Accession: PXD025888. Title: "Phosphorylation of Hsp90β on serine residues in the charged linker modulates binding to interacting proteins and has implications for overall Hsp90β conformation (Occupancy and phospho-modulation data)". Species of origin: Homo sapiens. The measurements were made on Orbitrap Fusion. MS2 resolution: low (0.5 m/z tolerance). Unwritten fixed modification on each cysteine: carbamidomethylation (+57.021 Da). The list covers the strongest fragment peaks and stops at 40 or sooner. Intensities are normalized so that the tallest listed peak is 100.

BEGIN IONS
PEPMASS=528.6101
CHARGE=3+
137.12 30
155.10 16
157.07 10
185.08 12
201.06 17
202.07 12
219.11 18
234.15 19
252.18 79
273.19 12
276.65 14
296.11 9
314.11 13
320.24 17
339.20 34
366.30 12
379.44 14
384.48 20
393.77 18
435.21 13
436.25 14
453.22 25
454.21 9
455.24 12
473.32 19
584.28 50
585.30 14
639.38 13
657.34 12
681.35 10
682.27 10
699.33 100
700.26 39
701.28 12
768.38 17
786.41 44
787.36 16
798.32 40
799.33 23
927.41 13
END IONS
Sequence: K(+8)K(+8)AEPSEVDMNSPK(+8)
How sure: 99%
Not ruled out: none in contention
PTMs: a heavy SILAC label on K1, a heavy SILAC label on K2 and a heavy SILAC label on K14
Calculated monoisotopic mass: 1582.8087 Da
Intensity explained: 80%
Cleavages seen: 10 of 13
Protein match: Nucleolar RNA helicase 2 (DDX21, Q9NR30)
Position in protein: 60-73
Protein's organism: Homo sapiens
Observed mass: 1582.808 Da
Assignments:
| m/z | ion |
|---|---|
| 155.10 | y1 |
| 252.18 | y2 |
| 339.20 | y3 |
| 453.22 | y4 |
| 584.28 | y5 |
| 699.33 | y6 |
| 798.32 | y7 |
| 927.41 | y8 |
| 273.19 | b2 |
| 473.32 | b4 |
| 657.34 | b6 |
| 786.41 | b7 |
| 393.77 | b7^2 |
| 296.11 | b8^3 |
| 234.15 | y2-18 |
| 435.21 | y4-18 |
| 436.25 | y4-17 |
| 681.35 | y6-18 |
| 682.27 | y6-17 |
| 639.38 | b6-18 |
| 768.38 | b7-18 |
| 137.12 | y1-18 or b2^2 |
| 455.24 | b4-18 or y8-18^2 |
| 454.21 | y4 13C |
| 585.30 | y5 13C |
| 700.26 | y6 13C |
| 787.36 | b7 13C |
| 799.33 | y7 13C |